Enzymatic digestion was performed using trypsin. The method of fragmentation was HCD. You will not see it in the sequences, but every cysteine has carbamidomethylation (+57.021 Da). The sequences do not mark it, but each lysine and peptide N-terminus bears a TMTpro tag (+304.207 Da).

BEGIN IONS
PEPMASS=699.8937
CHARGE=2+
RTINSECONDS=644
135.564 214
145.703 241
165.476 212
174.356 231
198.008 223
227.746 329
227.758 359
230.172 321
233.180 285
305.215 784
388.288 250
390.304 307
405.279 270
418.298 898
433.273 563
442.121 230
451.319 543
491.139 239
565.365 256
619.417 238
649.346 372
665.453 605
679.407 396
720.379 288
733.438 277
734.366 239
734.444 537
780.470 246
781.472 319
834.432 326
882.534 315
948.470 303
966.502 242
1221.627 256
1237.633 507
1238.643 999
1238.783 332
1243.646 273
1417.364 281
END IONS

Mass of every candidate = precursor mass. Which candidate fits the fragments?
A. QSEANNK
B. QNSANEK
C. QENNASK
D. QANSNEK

A.

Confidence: secure
Fragment assignments:
  305.215 tag ion
  433.273 b1
  451.319 y1
  679.407 y3
  649.346 b3
  834.432 b5
  948.470 b6
  720.379 b4
  405.279 a1
  565.365 y2
  966.502 y6